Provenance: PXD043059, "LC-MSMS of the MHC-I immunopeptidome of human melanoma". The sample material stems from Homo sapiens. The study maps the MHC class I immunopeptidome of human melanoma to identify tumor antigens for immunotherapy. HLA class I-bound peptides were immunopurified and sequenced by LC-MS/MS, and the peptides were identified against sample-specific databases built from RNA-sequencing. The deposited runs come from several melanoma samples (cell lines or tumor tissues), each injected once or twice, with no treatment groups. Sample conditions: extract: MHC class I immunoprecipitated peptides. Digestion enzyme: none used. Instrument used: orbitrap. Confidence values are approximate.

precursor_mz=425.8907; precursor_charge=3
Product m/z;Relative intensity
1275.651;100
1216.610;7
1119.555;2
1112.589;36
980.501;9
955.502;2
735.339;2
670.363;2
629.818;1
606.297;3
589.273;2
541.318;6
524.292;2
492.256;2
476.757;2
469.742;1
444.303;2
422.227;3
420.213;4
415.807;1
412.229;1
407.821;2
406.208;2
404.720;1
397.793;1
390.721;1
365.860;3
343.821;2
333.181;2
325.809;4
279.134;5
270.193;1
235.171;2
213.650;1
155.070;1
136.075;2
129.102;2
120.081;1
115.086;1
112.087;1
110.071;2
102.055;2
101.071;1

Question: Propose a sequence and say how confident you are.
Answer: RLRDENGRPY (prob. 0.99)

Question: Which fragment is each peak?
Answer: immonium E (102.055) | immonium R-NH3 (112.087) | immonium Y (136.075) | b3++ (213.650) | b2 (270.193) | y2 (279.134) | precursor-NH3+++ (420.213) | y4 (492.256) | b4-NH3 (524.292) | b4 (541.318) | y5-NH3 (589.273) | y5 (606.297) | b5 (670.363) | y6 (735.339) | b8-NH3 (980.501) | y9 (1119.555) | precursor (1275.651)

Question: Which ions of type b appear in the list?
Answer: b2, b3, b4 and b5.

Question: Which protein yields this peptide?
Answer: Endoplasmic reticulum membrane sensor NFE2L1 (NFE2L1, Q14494), residues 724 to 733.

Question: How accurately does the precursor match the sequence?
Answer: The deviation from the calculated m/z of 425.8899 is +1.8 ppm.